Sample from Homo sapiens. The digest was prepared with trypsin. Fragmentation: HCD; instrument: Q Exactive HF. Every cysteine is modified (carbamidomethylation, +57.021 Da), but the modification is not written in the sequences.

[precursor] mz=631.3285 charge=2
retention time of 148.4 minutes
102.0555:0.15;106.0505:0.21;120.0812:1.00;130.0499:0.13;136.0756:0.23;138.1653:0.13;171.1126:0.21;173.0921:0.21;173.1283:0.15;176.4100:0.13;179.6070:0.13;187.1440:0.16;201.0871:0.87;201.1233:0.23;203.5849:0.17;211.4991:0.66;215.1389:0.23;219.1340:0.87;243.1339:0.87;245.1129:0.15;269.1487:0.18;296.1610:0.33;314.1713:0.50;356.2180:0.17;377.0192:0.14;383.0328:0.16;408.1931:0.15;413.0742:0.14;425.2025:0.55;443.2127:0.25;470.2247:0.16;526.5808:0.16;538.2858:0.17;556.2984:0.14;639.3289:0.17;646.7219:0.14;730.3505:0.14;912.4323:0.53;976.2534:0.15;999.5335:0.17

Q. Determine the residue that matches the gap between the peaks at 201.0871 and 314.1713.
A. Between the peaks lies a gap of 113.0842, matching leucine or isoleucine (L/I), for which the residue mass is 113.0841.

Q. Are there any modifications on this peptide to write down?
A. No modification to report.

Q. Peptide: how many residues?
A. The peptide is 12 residues long.

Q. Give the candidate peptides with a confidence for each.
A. EALELTDTGLLS - high, 99%

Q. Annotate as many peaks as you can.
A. 106.0505 = y1 | 219.1340 = y2 | 201.0871 = b2 | 314.1713 = b3 | 443.2127 = b4 | 556.2984 = b5 | 201.1233 = y2-H2O | 296.1610 = b3-H2O | 425.2025 = b4-H2O | 538.2858 = b5-H2O | 639.3289 = b6-H2O | 912.4323 = b9-H2O | 102.0555 = a1 | 173.0921 = a2 | 171.1126 = internal GL | 187.1440 = internal LT-CO | 215.1389 = internal LT | 243.1339 = internal LE | 356.2180 = internal LEL

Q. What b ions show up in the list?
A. b2, b3, b4 and b5.

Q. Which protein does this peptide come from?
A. Cytoplasmic dynein 1 heavy chain 1 (DYNC1H1, Q14204), residues 1302 to 1313.

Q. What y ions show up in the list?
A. y1 and y2.